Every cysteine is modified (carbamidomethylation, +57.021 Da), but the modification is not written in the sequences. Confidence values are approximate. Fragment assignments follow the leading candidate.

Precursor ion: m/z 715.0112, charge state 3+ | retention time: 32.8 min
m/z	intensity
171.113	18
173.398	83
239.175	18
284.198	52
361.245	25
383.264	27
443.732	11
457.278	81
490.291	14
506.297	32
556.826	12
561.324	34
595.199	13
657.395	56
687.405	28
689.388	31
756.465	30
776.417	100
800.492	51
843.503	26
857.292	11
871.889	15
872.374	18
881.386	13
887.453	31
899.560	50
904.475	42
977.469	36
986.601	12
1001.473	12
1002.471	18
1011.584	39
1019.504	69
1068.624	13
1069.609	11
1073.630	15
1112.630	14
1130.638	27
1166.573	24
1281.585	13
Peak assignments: y3 +TLK at 361.245, y4 +E at 490.291, y5 +A at 561.324, y6 +Q at 689.388, y7 +S at 776.417, y8 +Q at 904.475, y9 +D at 1019.504, y10 +F at 1166.573, b2 +VA at 171.113, b3 +I at 284.198, b4 +V at 383.264, b9 at 977.469, y8-NH3 at 887.453, y8-H2O++ at 443.732, y9-NH3 at 1002.471, y15-H2O++ at 871.889, y15-NH3++ at 872.374
Hits:
1. VAIVYDSNDFDQSQAETLK (99%)
Formula: C93H143N23O35 | Calculated monoisotopic mass: 2142.0117 Da | Mass error: +0.0 ppm | Share of listed intensity explained: 46% | Backbone bonds with an ion: 11 of 18 | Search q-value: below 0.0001 | Species: Ferrimicrobium acidiphilum | Measured neutral mass: 2142.012 Da | Order not shown by the fragments: V1-A2, Y5-D9, T17-K19

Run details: Origin (species): Ferrimicrobium acidiphilum DSM 19497. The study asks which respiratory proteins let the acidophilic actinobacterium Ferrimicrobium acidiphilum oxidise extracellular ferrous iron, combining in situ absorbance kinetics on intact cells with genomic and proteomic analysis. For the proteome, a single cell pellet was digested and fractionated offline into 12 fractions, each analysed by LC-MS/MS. Conditions of this sample: run type: fraction series; strain: DSM 19497; material: cells; fraction: basic reverse phase fraction 06. Proteins were cut into peptides with trypsin. Note that the data were acquired on Orbitrap Fusion with HCD fragmentation.